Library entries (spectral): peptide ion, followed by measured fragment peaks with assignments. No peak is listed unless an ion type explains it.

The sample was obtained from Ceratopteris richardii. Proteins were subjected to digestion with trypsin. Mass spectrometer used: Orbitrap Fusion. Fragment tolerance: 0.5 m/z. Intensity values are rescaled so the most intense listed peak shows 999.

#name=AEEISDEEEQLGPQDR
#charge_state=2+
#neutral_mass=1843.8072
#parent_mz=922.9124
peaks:
* 572.3	999 y5
* 573.3	234 y5 iso1
* 685.3	597 y6
* 813.7	317 y7
* 942.6	248 y8
* 1071.6	162 y9
* 1160.5	500 b10
* 1161.4	179 b10 iso1
* 1273.6	731 b11
* 1274.6	322 b11 iso1
* 1315.9	109 y11
* 1330.5	131 b12
* 1385.7	155 y12-NH3
* 1402.7	278 y12
END
Confidence in the match: 99%

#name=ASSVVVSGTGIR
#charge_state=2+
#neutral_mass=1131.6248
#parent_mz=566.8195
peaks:
* 444.1	122 b5
* 487.9	133 y10 2+
* 503.3	173 y5
* 543.3	278 b6
* 544.1	85 b6 iso1
* 557.9	999 precursor-H2O 2+
* 590.2	186 y6
* 630.5	68 b7
* 689.4	377 y7
* 690.2	102 y7 iso1
* 788.5	165 y8 or b9
* 887.5	68 y9
* 958.4	73 b11
* 974.6	60 y10
END
Confidence in the match: 99%